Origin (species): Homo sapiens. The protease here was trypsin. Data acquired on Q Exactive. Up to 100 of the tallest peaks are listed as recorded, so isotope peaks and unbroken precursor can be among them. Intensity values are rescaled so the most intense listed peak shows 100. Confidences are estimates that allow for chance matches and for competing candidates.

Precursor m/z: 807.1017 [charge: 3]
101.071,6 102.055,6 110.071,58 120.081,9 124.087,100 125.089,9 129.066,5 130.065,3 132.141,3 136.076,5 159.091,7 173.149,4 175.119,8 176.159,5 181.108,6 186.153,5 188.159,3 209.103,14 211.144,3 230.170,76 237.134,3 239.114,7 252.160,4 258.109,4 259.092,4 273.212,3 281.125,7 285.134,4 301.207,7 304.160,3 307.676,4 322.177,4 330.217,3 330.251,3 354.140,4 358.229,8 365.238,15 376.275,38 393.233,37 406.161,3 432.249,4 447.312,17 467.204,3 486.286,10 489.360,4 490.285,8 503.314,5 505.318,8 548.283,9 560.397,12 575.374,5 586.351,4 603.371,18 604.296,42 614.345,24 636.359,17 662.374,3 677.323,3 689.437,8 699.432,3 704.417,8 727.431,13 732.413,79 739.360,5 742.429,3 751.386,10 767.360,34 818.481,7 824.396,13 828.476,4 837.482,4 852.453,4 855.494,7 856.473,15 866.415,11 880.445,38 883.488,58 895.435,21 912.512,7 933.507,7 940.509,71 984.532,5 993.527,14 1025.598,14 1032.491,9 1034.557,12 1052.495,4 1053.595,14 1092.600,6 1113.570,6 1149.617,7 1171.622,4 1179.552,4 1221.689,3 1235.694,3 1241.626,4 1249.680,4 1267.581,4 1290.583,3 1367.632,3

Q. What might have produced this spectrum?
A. (tmt)-AMGDYLIVGVHTDEEIAK(tmt)
Probability: 99%
Also possible: nothing close

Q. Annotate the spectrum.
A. 376.28 y1+ | 447.31 y2+ | 560.40 y3+ | 689.44 y4+ | 818.48 y5+ | 933.51 y6+ | 1034.56 y7+ | 1171.62 y8+ | 301.21 b1+ | 432.25 b2+ | 604.30 b4+ | 767.36 b5+ | 880.45 b6+ | 993.53 b7+ | 1092.60 b8+ | 1149.62 b9+ | 273.21 a1+ | 739.36 a5+ | 852.45 a6+ | 354.14 int(HTD) | 102.06 imm(E) | 110.07 imm(H) | 136.08 imm(Y) | 230.17 tag ion